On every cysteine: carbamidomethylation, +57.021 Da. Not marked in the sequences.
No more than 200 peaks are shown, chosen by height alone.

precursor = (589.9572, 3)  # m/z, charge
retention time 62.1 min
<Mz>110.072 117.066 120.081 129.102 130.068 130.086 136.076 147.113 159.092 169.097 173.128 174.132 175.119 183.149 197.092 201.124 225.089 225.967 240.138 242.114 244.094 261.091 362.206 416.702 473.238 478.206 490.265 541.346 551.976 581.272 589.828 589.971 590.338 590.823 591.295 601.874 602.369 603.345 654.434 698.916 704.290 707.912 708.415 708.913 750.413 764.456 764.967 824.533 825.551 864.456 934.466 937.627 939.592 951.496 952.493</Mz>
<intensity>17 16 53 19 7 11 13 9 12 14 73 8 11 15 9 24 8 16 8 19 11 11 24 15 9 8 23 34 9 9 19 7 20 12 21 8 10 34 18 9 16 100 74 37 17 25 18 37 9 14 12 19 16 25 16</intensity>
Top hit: SLMENELSNFLQSQK (0.99)
Elemental formula: C75H122N20O27S
Error: -0.6 ppm
Cleavages seen: 9 of 14
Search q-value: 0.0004
Precursor neutral mass: 1766.850 Da
Order taken from the database: S1-L2, M3-E6, S13-Q14
Peak labels: a2 at 173.13 | immonium F at 120.08 | y5 at 603.35 | y8 at 951.50 | y3 at 362.21 | b2 at 201.12 | y4 at 490.27 | y1-H2O at 129.10 | y6 at 750.41 | b6 at 704.29 | y8 iso1 at 952.49 | y7 at 864.46 | y8-NH3 at 934.47 | y1-NH3 at 130.09 | y4-NH3 at 473.24 | y1 at 147.11 | a2 iso1 at 174.13

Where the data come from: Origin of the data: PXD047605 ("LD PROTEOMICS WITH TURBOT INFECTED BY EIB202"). Sample source (organism): Scophthalmus maximus. Experimental condition: material: liver lipid droplets; time: 48 hours post-injection; treatment: PBS injection (control). The proteins were cleaved with trypsin. MS2 spectra: HCD, acquired on Q Exactive HF.